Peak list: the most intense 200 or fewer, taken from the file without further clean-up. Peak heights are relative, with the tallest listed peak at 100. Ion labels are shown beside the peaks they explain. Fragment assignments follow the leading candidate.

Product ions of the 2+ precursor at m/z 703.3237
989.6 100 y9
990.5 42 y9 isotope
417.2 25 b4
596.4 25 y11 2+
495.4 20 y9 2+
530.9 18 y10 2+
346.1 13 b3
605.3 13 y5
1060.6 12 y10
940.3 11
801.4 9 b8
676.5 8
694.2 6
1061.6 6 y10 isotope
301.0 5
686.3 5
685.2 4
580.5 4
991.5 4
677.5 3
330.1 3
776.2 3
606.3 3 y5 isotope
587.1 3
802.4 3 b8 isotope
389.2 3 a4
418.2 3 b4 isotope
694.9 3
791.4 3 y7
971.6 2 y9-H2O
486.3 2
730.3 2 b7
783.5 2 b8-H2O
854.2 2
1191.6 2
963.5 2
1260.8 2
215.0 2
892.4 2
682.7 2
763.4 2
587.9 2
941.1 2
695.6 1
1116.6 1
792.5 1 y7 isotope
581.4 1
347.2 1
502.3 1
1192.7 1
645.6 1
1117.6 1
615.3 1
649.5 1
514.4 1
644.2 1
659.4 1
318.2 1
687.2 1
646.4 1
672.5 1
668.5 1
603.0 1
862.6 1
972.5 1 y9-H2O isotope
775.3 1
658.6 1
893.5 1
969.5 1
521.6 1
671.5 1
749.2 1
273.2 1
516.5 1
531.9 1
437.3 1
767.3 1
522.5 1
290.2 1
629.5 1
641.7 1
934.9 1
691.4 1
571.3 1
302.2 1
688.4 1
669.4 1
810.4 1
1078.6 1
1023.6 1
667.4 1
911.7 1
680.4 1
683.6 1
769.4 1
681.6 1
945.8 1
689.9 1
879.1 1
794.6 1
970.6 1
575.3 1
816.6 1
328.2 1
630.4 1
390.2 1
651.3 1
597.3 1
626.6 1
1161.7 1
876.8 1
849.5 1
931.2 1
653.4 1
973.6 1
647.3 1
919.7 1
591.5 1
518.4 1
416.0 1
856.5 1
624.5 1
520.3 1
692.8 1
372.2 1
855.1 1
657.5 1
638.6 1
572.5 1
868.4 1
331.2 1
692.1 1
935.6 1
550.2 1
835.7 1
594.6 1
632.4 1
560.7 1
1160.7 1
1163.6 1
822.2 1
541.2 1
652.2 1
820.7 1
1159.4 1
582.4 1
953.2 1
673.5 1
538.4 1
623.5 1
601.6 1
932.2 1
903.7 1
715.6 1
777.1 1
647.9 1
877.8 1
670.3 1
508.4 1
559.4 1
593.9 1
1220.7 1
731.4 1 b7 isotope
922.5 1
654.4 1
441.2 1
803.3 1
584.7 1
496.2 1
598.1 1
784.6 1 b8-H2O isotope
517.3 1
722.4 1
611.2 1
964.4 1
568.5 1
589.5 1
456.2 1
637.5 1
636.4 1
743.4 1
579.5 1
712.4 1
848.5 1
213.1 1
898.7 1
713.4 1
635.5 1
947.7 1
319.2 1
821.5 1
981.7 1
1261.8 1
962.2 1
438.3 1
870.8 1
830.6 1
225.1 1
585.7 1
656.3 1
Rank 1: DVMAPTDAPAFDR
Estimated confidence: 99%
Alternatives: nothing close
PTMs: none
Calculated monoisotopic mass: 1404.6344 Da
Intensity explained: 62%
Bonds covered: 6 of 12
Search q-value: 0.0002
Neutral mass: 1404.633 Da

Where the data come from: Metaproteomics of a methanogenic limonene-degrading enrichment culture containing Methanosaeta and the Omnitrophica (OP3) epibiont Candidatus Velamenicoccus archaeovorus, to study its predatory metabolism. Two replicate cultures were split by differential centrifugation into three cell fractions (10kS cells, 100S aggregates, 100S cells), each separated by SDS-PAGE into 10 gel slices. Recorded for this sample: run type: fraction series; organism: Methanosaeta and Candidatus Velamenicoccus archaeovorus (enrichment culture); material: cells; medium: methanogenic medium with limonene as carbon source; extract: 10 000 S pellet (10kS cells); fraction: gel slice 01. The digestion used trypsin. Instrument = LTQ Orbitrap Velos; fragmentation = CID. Fragment masses are of low resolution, good to about 0.5 m/z.